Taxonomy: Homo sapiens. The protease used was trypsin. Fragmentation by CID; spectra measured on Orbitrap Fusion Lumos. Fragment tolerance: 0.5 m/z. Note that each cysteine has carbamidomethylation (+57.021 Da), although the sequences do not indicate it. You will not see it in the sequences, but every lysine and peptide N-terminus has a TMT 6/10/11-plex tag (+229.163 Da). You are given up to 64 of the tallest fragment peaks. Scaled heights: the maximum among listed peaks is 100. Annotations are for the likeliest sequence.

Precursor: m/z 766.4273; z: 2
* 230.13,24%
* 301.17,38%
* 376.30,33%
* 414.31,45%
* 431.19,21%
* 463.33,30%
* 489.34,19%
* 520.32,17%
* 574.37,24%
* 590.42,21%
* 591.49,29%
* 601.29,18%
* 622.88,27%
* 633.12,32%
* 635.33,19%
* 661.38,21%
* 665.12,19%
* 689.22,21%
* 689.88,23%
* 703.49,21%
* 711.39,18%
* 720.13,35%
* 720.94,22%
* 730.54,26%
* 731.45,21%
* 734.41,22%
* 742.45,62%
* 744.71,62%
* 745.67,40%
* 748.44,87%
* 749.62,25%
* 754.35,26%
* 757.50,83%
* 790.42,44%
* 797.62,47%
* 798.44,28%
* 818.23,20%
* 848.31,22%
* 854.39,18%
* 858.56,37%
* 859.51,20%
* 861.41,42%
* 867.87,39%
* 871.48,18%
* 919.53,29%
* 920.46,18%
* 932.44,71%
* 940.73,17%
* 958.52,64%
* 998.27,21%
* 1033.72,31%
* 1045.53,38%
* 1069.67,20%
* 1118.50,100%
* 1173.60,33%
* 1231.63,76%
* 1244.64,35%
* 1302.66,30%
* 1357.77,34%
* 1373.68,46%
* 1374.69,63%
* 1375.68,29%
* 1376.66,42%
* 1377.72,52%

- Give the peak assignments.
  b1 301.17, b2 414.31, b3 574.37, b4 661.38, y7 742.45, precursor-H2O 2+ 757.50, b5 790.42, y8-NH3 854.39, b6 861.41, y8 871.48, b7 932.44, y9 958.52, b8 1045.53, y10 1118.50, b9 1173.60, y11 1231.63, b10 1244.64, b11 1357.77

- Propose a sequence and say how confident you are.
  ALCSEAALQAIR
Confidence: 0.99

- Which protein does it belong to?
  Transitional endoplasmic reticulum ATPase (VCP, P55072), residues 413 to 424.

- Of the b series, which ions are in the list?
  b1, b2, b3, b4, b5, b6, b7, b8, b9, b10 and b11.